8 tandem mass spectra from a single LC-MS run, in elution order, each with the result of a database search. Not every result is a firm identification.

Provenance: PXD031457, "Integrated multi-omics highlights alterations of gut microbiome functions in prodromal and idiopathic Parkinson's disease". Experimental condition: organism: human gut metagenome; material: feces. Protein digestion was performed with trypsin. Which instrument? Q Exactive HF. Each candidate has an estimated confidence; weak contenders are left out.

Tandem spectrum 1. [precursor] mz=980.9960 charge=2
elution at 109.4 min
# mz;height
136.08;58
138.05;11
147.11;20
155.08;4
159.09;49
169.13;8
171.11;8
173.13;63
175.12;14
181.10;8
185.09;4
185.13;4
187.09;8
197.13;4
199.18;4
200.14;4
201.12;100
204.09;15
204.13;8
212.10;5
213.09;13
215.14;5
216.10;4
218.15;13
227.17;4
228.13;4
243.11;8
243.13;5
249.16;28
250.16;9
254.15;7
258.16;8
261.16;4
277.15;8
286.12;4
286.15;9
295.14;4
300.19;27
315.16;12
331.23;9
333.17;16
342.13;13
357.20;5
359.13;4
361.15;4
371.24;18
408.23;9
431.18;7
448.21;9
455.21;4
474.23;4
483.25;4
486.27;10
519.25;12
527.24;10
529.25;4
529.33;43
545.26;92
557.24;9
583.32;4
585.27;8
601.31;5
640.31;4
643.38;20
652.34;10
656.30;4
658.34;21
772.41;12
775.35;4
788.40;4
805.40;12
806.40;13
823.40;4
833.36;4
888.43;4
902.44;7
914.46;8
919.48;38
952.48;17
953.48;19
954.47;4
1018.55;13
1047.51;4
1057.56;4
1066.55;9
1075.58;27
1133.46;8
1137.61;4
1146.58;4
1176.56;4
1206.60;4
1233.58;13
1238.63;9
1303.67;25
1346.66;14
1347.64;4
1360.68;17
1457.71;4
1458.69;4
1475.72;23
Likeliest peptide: TVVWN[Deamidated]GPMGVFENPTLAK
Certainty: very high
Theoretical neutral mass: 1959.9764 Da
Stretches of unproven order: T1-V2, P14-T15
Peak annotations: 147.11 [y1], 155.08 [int GP], 159.09 [W immonium], 173.13 [a2], 185.13 [int LA], 197.13 [int TL-H2O], 200.14 [y2-H2O], 201.12 [b2], 212.10 [int NP], 215.14 [int TL], 218.15 [y2], 258.16 [int VW-CO], 286.12 [int GPM], 286.15 [int VW], 300.19 [b3], 331.23 [y3], 359.13 [int WN[Deamidated]G], 486.27 [b4], 529.33 [y5], 640.31 [b6-H2O], 643.38 [y6], 652.34 [y12++], 772.41 [y7], 919.48 [y8], 1018.55 [y9], 1057.56 [y10-H2O], 1075.58 [y10], 1206.60 [y11], 1303.67 [y12], 1360.68 [y13], 1457.71 [y14-H2O], 1458.69 [y14-NH3], 1475.72 [y14]

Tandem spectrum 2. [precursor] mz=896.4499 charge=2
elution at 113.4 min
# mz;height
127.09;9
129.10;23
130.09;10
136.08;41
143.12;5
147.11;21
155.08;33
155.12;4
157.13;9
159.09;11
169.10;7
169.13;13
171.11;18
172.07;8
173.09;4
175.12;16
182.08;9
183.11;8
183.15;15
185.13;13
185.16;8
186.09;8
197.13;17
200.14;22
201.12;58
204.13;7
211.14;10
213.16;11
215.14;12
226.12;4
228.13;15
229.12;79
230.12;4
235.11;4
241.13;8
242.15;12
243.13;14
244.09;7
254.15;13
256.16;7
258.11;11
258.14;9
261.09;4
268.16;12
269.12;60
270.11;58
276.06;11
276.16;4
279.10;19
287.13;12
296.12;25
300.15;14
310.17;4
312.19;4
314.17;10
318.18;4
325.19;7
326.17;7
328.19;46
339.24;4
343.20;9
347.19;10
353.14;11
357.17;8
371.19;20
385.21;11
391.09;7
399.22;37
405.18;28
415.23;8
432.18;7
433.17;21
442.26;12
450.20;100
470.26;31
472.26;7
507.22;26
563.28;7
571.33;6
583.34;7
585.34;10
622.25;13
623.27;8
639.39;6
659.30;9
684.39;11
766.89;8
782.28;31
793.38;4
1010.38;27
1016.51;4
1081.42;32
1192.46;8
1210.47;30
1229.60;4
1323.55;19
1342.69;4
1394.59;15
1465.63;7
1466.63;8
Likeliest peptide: VGPLGFLSTGDANLPGNY
Certainty: high
Theoretical neutral mass: 1790.8839 Da
Stretches of unproven order: V1-P3, L4-F6, S8-N13
Peak annotations: 129.10 [a2], 136.08 [Y immonium], 182.08 [y1], 254.15 [b3], 279.10 [y2-NH3], 296.12 [y2], 353.14 [y3], 432.18 [y4-H2O], 433.17 [y4-NH3], 450.20 [y4], 563.28 [y5], 571.33 [b6], 684.39 [b7], 1229.60 [b13], 1342.69 [b14]

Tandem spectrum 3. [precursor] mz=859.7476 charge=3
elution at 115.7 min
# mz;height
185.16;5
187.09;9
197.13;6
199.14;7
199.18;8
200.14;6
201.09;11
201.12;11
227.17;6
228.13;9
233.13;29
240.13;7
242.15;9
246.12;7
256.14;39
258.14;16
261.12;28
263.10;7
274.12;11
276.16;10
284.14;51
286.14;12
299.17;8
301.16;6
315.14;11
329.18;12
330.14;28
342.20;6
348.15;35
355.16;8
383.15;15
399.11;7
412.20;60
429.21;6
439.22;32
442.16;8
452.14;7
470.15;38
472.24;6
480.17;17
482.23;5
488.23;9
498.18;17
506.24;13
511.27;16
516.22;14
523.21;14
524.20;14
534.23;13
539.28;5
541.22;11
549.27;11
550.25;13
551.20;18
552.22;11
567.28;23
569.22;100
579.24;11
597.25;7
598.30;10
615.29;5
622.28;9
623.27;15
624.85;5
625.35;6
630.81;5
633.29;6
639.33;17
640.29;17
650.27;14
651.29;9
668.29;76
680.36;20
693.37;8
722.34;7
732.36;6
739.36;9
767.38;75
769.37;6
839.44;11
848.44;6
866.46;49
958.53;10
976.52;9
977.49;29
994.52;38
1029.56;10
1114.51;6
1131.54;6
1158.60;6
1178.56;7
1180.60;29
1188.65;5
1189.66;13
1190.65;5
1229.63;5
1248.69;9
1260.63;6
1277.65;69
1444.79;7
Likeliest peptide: VVN[Ammonia-loss]GEDAVPYSWPWQVSLQYEK
Certainty: moderate
Peak annotations: 199.14 [b2], 258.14 [y2-H2O], 276.16 [y2], 284.14 [y4++], 286.14 [int DAV], 329.18 [int SLQ], 330.14 [int PYS-H2O], 348.15 [int PYS], 383.15 [int VN[Ammonia-loss]GE], 399.11 [int N[Ammonia-loss]GED], 412.20 [int PWQ], 439.22 [y3], 482.23 [b5], 511.27 [int PWQV], 534.23 [int PYSW], 549.27 [y4-H2O], 550.25 [y4-NH3], 567.28 [y4], 579.24 [b6-H2O], 597.25 [b6], 598.30 [int PWQVS], 630.81 [y10-NH3++], 639.33 [y10++], 640.29 [a7], 650.27 [b7-H2O], 668.29 [b7], 680.36 [y5], 732.36 [y11++], 767.38 [y6], 866.46 [y7], 976.52 [y8-H2O], 977.49 [y8-NH3], 994.52 [y8], 1114.51 [b11], 1180.60 [y9], 1260.63 [y10-NH3], 1277.65 [y10]

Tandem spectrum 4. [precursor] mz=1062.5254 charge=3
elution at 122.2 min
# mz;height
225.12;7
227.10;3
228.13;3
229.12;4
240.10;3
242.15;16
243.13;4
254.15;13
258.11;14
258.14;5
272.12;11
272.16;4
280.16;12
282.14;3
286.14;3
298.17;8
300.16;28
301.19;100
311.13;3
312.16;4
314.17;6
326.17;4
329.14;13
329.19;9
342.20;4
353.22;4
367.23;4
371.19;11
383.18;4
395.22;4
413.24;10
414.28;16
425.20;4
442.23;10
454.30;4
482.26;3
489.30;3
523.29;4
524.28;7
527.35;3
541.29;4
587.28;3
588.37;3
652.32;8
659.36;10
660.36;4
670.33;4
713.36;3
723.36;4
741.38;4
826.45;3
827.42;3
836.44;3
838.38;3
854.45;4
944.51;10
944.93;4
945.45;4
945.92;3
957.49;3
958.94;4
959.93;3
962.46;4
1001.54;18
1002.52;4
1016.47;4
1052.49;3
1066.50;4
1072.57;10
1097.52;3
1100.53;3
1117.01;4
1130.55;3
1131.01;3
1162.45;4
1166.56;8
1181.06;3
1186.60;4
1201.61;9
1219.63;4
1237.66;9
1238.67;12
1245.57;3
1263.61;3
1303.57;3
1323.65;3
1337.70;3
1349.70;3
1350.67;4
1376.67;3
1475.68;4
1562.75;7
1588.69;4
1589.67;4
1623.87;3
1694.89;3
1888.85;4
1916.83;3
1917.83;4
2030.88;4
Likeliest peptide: EGIIQEALVETIGC[Carbamidomethyl]SGMTHSAAMAAEILPGK via the M+1 peak
Certainty: high
Theoretical neutral mass: 3183.5614 Da
Stretches of unproven order: E1-I3, V9-I12, G13-E26, P29-K31
Peak annotations: 272.12 [int AAE], 272.16 [a3], 282.14 [b3-H2O], 300.16 [b3], 301.19 [y3], 311.13 [int QEA-H2O], 329.14 [int QEA], 342.20 [int LVE], 371.19 [int IQE], 395.22 [b4-H2O], 413.24 [b4], 414.28 [y4], 442.23 [int IQEA], 523.29 [b5-H2O], 524.28 [b5-NH3], 527.35 [y5], 541.29 [b5], 652.32 [b6-H2O], 670.33 [b6], 723.36 [b7-H2O], 741.38 [b7], 827.42 [y17-H2O++], 836.44 [b8-H2O], 854.45 [b8], 944.93 [y19++], 1888.85 [y19]

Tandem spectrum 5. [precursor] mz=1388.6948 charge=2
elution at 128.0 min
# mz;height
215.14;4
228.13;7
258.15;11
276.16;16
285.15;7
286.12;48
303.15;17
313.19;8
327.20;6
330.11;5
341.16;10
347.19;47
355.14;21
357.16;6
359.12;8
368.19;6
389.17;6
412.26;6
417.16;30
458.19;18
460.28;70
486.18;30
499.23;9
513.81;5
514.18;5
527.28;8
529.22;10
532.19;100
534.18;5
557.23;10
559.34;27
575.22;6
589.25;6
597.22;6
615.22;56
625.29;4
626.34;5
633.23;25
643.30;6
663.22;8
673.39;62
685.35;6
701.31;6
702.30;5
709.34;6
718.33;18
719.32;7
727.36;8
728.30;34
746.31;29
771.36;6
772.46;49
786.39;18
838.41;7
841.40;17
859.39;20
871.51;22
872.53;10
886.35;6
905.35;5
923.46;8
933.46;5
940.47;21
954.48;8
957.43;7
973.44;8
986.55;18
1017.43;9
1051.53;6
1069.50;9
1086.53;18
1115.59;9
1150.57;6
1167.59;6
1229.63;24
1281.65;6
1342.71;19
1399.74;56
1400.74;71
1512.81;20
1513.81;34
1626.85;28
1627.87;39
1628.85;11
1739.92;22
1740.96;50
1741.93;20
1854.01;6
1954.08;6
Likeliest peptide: ASMPGMMDTILNLGLNEDVVNVLAEK via the M+2 peak
Certainty: very high
Theoretical neutral mass: 2773.3700 Da
Stretches of unproven order: A1-M6, M7-D8, T9-L11, E25-K26
Peak annotations: 258.15 [y2-H2O], 276.16 [y2], 285.15 [int NLG], 286.12 [int MPG], 313.19 [int VVN], 327.20 [int NVL], 347.19 [y3], 359.12 [int NED], 412.26 [int VVNV], 417.16 [int MPGM], 458.19 [int NEDV], 460.28 [y4], 532.19 [int PGMMD], 557.23 [b6-H2O], 559.34 [y5], 575.22 [b6], 633.23 [int PGMMDT], 673.39 [y6], 772.46 [y7], 871.51 [y8], 986.55 [y9], 1017.43 [b10-H2O], 1115.59 [y10], 1229.63 [y11], 1342.71 [y12], 1399.74 [y13], 1400.74 [y13 iso1], 1512.81 [y14], 1513.81 [y14 iso1], 1626.85 [y15], 1954.08 [y18]

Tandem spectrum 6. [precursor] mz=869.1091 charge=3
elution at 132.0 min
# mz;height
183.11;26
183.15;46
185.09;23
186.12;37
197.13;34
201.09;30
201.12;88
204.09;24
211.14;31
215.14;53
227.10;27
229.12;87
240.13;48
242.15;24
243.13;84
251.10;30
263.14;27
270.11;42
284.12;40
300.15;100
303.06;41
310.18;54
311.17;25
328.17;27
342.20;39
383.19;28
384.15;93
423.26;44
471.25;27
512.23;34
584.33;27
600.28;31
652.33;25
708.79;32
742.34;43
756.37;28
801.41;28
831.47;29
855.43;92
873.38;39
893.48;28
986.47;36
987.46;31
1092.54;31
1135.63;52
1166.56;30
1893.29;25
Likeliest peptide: LPEGVEMVMPGDNVEIEVELIYK via the M+2 peak
Certainty: high
Theoretical neutral mass: 2602.2910 Da
Stretches of unproven order: L1-P2, E3-M7, P10-V14, E15-I16, E17-L20, Y22-K23
Peak annotations: 183.15 [a2], 211.14 [b2], 270.11 [int PGD], 284.12 [int PEG], 310.18 [y2], 328.17 [int VMP], 342.20 [int VEI], 383.19 [int PEGV], 384.15 [int PGDN], 423.26 [y3], 471.25 [int VEIE], 756.37 [b7], 855.43 [b8], 893.48 [y7], 986.47 [b9], 1135.63 [y9]

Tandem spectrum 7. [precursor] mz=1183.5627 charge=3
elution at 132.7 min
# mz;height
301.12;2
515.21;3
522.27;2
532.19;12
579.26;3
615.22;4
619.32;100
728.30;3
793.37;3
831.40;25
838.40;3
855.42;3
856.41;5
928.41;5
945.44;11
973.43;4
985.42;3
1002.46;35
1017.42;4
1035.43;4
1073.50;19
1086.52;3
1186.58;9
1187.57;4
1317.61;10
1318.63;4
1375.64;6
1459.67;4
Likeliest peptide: ASMPGMMDTILNLGLNDDVVAAMIAGNPDPAFER via the M+2 peak
Certainty: high
Theoretical neutral mass: 3545.6663 Da
Stretches of unproven order: A1-I10, L11-L13, G14-A22, P28-D29, P30-R34
Peak annotations: 532.19 [int PGMMD], 619.32 [y5], 831.40 [y7], 928.41 [y8-NH3], 945.44 [y8], 985.42 [y9-NH3], 1002.46 [y9], 1017.42 [b10-H2O], 1035.43 [b10], 1073.50 [y10], 1086.52 [y21++], 1186.58 [y11], 1317.61 [y12], 1375.64 [b13]

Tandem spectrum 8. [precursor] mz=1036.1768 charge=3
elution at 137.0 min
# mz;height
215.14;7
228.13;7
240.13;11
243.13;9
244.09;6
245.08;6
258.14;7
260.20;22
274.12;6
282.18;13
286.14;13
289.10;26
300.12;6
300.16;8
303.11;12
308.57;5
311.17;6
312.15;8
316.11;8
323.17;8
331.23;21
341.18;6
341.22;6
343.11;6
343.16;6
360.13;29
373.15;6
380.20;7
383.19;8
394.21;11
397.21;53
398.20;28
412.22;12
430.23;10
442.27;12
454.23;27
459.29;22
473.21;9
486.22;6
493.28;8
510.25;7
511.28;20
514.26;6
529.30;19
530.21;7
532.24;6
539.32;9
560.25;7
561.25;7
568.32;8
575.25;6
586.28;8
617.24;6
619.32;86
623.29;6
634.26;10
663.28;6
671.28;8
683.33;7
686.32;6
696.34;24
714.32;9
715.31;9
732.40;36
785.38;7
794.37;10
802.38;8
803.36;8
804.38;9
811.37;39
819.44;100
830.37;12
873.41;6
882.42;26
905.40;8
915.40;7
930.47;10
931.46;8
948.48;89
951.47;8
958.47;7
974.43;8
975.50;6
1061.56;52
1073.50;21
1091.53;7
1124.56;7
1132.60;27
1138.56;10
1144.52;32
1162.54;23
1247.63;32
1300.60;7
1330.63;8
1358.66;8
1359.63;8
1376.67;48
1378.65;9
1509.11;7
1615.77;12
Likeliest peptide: GLSTAVGDEGGFAPALDGIEDALESIC[Carbamidomethyl]QAIK via the M+2 peak
Certainty: very high
Theoretical neutral mass: 3103.5020 Da
Stretches of unproven order: G1-S3, T4-A5, G7-A13, P14-A15, L16-G18, I30-K31
Peak annotations: 215.14 [int IE-CO], 228.13 [int AVG], 240.13 [b3-H2O], 243.13 [int IE], 244.09 [int EGG], 245.08 [int DE], 258.14 [b3], 260.20 [y2], 274.12 [int IC[Carbamidomethyl]], 282.18 [int PAL], 286.14 [int LDG], 289.10 [int C[Carbamidomethyl]Q], 300.16 [int ALD], 316.11 [int EDA], 331.23 [y3], 341.18 [b4-H2O], 343.16 [int AVGD], 360.13 [int C[Carbamidomethyl]QA], 397.21 [int PALD], 412.22 [b5-H2O], 430.23 [b5], 442.27 [y4-NH3], 454.23 [int PALDG], 459.29 [y4], 473.21 [int IC[Carbamidomethyl]QA], 511.28 [b6-H2O], 529.30 [b6], 619.32 [y5], 683.33 [b8-H2O], 732.40 [y6], 819.44 [y7], 930.47 [y8-H2O], 931.46 [y8-NH3], 948.48 [y8], 1061.56 [y9], 1132.60 [y10], 1144.52 [b13-H2O], 1162.54 [b13], 1247.63 [y11], 1330.63 [b15], 1358.66 [y12-H2O], 1359.63 [y12-NH3], 1376.67 [y12], 1615.77 [b18]